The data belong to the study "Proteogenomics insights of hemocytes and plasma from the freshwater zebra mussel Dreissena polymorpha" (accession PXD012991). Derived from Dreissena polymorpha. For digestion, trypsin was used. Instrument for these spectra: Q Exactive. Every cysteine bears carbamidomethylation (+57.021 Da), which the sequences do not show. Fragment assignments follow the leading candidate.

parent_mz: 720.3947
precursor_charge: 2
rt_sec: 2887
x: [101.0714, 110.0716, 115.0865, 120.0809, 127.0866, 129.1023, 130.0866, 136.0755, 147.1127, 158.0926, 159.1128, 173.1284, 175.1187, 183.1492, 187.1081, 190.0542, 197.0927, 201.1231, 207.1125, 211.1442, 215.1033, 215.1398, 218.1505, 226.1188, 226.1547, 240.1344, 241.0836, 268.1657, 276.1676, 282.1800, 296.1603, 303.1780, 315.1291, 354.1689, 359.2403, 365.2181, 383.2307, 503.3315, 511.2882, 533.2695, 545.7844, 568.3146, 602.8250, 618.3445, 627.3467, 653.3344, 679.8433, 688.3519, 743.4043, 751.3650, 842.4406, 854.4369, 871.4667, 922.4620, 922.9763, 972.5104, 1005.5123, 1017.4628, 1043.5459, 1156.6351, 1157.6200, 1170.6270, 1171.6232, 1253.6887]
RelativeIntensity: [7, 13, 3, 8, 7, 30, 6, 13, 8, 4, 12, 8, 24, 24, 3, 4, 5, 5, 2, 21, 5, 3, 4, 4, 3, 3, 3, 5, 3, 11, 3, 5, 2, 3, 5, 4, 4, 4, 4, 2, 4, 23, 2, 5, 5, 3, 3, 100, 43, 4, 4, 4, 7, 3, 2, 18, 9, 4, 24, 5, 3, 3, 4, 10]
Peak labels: 101.0714 is imm. Q; 158.0926 is y1-NH3; 159.1128 is a2; 175.1187 is y1; 187.1081 is b2; 282.1800 is int(PLA); 303.1780 is y2; 383.2307 is int(PLAT); 511.2882 is int(PLATQ); 533.2695 is y4; 618.3445 is y11-H2O^2; 627.3467 is y11^2; 743.4043 is y6; 854.4369 is y7-NH3; 871.4667 is y7; 972.5104 is y8; 1043.5459 is y9; 1156.6351 is y10; 1253.6887 is y11
Peptide: SVPLATQPLTEQR - 0.99
PTMs: none
Chemical formula: C62H106N18O21
Precursor error: -2.2 ppm
Matched intensity: 34%
Protein match: Coatomer subunit gamma (DPMN_129937, A0A9D4JYQ5)
Species: Dreissena polymorpha
Residues whose order the peaks leave open: S1-V2, P8-L9, T10-E11